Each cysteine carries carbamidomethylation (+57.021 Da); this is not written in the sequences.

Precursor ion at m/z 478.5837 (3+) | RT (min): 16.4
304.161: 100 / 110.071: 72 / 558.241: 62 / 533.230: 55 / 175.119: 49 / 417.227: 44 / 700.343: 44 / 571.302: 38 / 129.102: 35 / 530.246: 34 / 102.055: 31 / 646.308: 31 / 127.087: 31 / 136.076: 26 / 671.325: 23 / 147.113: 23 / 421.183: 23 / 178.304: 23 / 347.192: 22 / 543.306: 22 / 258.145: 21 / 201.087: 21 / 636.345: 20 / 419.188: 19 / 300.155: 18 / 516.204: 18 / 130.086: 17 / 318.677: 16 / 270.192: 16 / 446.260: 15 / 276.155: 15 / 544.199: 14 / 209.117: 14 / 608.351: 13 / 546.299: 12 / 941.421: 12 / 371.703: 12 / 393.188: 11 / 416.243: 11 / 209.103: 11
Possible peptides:
#1 ETAHHLVAEVAEK	fairly confident, 90%
PTMs: none
Chemical formula: C62H100N18O21
Cleavages seen: 4 of 12
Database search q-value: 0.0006
Observed mass: 1432.729 Da
Fragment assignments:
* 102.06 = a1
* 110.07 = immonium H
* 129.10 = y1-H2O
* 130.09 = y1-NH3
* 147.11 = y1
* 258.15 = y2-H2O
* 276.16 = y2
* 300.16 = internal-VAE
* 347.19 = y3
* 421.18 = b4-H2O
* 446.26 = y4
* 558.24 = b5-H2O
* 671.33 = b6-H2O

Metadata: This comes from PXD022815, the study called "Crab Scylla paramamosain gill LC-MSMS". The sample was prepared from Scylla paramamosain. Label-free proteomics of mud crab gills to study responses to low (5 ppt) and high (33 ppt) salinity compared with 25 ppt control, after 6 hours and 10 days of exposure. Three individuals per group were sampled. Digestion of the proteins employed trypsin. Peptides were fragmented with HCD and the spectra were recorded on Orbitrap Fusion Lumos.